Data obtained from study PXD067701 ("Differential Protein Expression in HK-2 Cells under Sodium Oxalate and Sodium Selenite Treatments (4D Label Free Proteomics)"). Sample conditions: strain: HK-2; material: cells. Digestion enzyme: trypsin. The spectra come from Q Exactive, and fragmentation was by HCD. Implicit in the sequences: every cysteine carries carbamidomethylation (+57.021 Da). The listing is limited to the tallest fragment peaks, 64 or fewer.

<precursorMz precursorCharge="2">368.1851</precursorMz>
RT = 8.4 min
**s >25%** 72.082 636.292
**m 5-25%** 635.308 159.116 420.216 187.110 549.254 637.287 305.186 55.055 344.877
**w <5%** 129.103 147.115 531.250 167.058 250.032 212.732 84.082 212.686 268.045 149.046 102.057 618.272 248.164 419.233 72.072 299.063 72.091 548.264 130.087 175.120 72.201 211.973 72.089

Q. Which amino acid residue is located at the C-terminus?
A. Lysine, symbol K.

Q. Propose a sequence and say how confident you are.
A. VSEDGTK
Est. probability: 0.99
Other possibilities: none found

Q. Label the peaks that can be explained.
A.
- 72.082: imm V
- 84.082: imm K-NH3
- 102.057: imm E
- 129.103: y1-H2O
- 130.087: y1-NH3
- 147.115: y1
- 159.116: a2
- 187.110: b2
- 248.164: y2
- 305.186: y3
- 420.216: y4
- 531.250: y5-H2O
- 549.254: y5
- 636.292: y6

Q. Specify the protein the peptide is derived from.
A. Glia-derived nexin (SERPINE2, P07093), residues 347 to 353.